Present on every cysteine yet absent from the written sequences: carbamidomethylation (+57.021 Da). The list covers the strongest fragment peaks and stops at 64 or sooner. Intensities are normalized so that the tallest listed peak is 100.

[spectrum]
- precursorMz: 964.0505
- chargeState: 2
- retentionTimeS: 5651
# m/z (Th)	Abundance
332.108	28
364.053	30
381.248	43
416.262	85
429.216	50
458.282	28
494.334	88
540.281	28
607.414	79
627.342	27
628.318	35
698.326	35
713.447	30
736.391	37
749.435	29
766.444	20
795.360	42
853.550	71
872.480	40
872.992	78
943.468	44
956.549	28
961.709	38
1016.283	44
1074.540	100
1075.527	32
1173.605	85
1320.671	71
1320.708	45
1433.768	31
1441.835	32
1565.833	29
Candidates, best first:
- LAPVIIFVDEVDSLLGAR: 90%
Chemical formula: C89H147N21O26
Theoretical neutral mass: 1926.0826 Da
Precursor mass error: +2.0 ppm
Share of listed intensity explained: 44%
Bond coverage: 6 of 17
Peaks accounted for: 381.25 = b4 | 416.26 = y4 | 494.33 = b5 | 607.41 = b6 | 853.55 = b8 | 1074.54 = y10 | 1173.61 = y11 | 1320.67 = y12 | 1433.77 = y13

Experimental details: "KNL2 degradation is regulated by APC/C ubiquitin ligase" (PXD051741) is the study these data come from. The sample comes from Arabidopsis thaliana. Conditions of this sample: extract: IgG bead affinity purification, in-gel tryptic digest. The peptides result from digestion with trypsin. The peptides were measured on maXis.